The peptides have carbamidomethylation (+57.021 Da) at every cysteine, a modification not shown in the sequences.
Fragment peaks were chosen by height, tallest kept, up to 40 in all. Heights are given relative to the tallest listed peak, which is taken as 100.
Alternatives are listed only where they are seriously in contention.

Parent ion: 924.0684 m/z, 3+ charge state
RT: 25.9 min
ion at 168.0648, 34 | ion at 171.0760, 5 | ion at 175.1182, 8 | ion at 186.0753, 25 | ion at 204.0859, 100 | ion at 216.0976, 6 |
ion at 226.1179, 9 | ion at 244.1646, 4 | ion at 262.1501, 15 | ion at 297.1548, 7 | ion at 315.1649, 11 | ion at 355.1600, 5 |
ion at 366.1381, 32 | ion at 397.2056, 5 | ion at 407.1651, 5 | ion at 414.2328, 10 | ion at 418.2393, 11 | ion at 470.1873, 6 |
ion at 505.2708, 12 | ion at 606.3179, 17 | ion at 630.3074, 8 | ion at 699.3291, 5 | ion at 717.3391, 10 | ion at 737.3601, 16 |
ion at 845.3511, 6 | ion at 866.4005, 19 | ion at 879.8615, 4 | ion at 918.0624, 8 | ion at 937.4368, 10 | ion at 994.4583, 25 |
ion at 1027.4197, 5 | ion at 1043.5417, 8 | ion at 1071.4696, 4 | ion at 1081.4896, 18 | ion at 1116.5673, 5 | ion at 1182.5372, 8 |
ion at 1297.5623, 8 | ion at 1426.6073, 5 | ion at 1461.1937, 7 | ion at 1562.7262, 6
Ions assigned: y1 (175.1182) | b2 (216.0976) | PQ internal (226.1179) | y2 (262.1501) | b3-H2O (297.1548) | b3 (315.1649) | PQE internal (355.1600) | b4-NH3 (397.2056) | b4 (414.2328) | y4 (418.2393) | PQED internal (470.1873) | y5 (505.2708) | y6 (606.3179) | b6 (630.3074) | b7-H2O (699.3291) | b7 (717.3391) | y7 (737.3601) | y8 (866.4005) | p-H2O^3+ (918.0624) | y9 (937.4368) | y10 (994.4583) | y11 (1081.4896) | y12 (1182.5372) | y13 (1297.5623) | y14 (1426.6073)
Likeliest peptide: QSVVSESPQEDSAEDTSGAEMTSGVSR, 99%
Calculated monoisotopic mass: 2769.1883 Da
Share of listed intensity explained: 51%
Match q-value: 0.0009
Peptide ends: one end was not made by the enzyme
Order taken from the database: Q1-S2, S5-E6, P8-A13, G24-V25

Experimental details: The protease used was trypsin. The method of fragmentation was HCD.